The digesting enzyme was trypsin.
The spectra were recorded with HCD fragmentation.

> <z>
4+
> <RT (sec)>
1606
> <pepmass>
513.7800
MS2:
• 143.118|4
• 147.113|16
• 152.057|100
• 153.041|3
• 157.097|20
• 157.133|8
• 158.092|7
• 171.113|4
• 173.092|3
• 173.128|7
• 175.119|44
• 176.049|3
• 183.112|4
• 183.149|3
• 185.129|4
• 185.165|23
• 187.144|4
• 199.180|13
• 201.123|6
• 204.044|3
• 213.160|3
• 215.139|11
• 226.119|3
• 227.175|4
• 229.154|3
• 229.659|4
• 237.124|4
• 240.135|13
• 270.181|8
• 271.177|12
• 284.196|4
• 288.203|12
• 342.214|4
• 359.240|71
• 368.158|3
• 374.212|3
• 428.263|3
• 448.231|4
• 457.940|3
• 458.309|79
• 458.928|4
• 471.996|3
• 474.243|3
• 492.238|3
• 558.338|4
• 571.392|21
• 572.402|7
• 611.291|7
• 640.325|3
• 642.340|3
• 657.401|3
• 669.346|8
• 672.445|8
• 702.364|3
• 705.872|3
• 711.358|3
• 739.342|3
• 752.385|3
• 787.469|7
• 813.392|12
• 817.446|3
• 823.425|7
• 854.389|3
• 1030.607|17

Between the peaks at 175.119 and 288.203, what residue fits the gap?
A gap of 113.084 fits leucine or isoleucine (L/I), residue mass 113.084.

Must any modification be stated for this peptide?
Yes. The peptide carries the following: carbamylation on the N-terminus.

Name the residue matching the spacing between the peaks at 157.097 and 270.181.
The observed gap, 113.084, agrees with the residue mass of leucine or isoleucine (L/I), 113.084.

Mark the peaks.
[(175.119, "y1 +R"), (288.203, "y2 +L"), (359.240, "y3 +A"), (458.309, "y4 +V"), (229.659, "y4^2"), (571.392, "y5 +L"), (672.445, "y6 +T"), (787.469, "y7 +D"), (157.097, "b1 +(+43.01)-L"), (270.181, "b2 +L"), (642.340, "b5 +EKD"), (158.092, "y1-NH3"), (271.177, "y2-NH3"), (342.214, "y3-NH3"), (143.118, "internal VA-CO"), (157.133, "internal AL-CO"), (171.113, "internal VA"), (185.129, "internal AL"), (185.165, "internal LV-CO"), (187.144, "internal TL-CO"), (213.160, "internal LV"), (215.139, "internal TL"), (284.196, "internal LVA"), (368.158, "internal THE")]

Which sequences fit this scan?
(+43.01)-LLEKDTHEKQDTLVALR
Match confidence: probable, 90%
Lower-ranked matches: n/a